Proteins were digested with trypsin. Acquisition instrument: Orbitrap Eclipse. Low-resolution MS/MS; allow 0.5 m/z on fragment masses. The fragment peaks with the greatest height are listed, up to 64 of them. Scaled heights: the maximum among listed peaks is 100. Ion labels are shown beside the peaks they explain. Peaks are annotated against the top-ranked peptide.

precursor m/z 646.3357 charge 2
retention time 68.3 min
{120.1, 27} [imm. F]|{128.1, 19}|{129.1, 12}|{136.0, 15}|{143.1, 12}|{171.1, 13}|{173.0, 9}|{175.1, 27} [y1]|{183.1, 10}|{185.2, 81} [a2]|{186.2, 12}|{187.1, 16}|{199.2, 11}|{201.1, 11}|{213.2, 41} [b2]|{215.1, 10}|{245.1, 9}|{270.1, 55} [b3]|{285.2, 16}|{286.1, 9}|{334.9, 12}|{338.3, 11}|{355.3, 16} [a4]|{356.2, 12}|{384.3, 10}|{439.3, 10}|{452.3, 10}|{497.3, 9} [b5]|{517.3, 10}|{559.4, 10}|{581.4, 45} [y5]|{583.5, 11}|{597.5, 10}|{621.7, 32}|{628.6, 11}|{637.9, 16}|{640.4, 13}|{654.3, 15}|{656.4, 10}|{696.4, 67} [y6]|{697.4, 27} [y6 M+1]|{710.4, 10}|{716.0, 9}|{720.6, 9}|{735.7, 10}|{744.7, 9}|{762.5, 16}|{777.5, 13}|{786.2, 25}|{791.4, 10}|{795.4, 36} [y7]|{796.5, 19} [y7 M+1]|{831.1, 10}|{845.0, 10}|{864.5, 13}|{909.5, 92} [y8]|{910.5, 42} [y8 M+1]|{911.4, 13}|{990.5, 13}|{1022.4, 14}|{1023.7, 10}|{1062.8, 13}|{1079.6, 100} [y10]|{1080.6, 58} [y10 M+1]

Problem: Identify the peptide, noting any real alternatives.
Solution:
1. VLGLNVDGSFDR | confident, 99%

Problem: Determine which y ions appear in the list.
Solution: y1, y5, y6, y7, y8 and y10.

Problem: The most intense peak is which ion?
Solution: m/z 1079.6 represents y10, namely the last 10 residues (GLNVDGSFDR), charge 1+.

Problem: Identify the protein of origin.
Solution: Transmembrane protein (TGME49_213610, S8F907), residues 903 to 914.